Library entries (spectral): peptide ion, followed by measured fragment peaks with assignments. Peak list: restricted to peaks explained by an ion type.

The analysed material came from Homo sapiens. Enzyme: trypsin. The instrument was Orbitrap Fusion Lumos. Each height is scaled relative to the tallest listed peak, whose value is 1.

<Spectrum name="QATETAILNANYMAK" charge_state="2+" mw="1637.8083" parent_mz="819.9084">
<productMz>136.075 147.112 172.107 183.077 200.103 201.121 218.147 283.139 284.122 349.191 512.251 584.275 626.295 697.345 810.907 811.382 924.462 1013.521 1037.538 1108.579 1209.632 1439.717</productMz>
<y>0.36 0.33 0.27 0.17 0.35 0.16 0.13 0.30 0.29 0.28 0.16 0.14 0.17 0.36 0.23 0.76 1.00 0.19 0.70 0.52 0.37 0.32</y>
<label>"Imm-Y" "y1" "a2" "b2-NH3" "b2" "y2-NH3" "y2" "b3-H2O" "b3-NH3" "y3" "y4" "b6-H2O" "y5" "y6" "precursor-H2O++" "y7" "y8" "b10" "y9" "y10" "y11" "y13"</label>
</Spectrum>
Conf.: 0.99

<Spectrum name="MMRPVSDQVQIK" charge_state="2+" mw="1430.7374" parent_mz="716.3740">
<productMz>129.102 130.086 147.112 169.133 197.128 228.134 235.093 242.186 244.092 260.197 263.087 370.244 371.229 388.255 391.193 402.161 409.187 419.189 464.213 473.218 487.322 513.739 522.749 527.247 578.269 586.779 615.383 626.311 702.341 707.361 707.862 817.370 945.427 1013.559 1016.499 1044.491 1144.558 1172.551 1257.641 1285.630</productMz>
<y>0.39 0.25 0.47 0.03 0.05 0.09 0.07 0.06 0.03 0.39 0.03 0.13 0.25 0.21 0.05 0.03 0.05 0.26 0.03 0.32 0.05 0.09 0.23 0.04 0.03 0.09 0.08 0.03 0.06 0.08 0.17 0.70 0.98 0.21 0.54 0.99 0.31 1.00 0.34 0.30</y>
<label>"y1-H2O" "y1-NH3" "y1" "int PV-CO" "int PV" "int QV" "a2" "y2-H2O" "int DQ" "y2" "b2" "y3-H2O" "y3-NH3" "y3" "a3" "b3-NH3" "b7++" "b3" "b8-H2O++" "b8++" "y4" "b9-H2O++" "b9++" "int PVSDQ" "b10-NH3++" "b10++" "y5" "int PVSDQV" "b6" "precursor-H2O++" "precursor-NH3++" "b7" "b8" "y9" "a9" "b9" "a10" "b10" "a11" "b11"</label>
</Spectrum>
Conf.: 0.99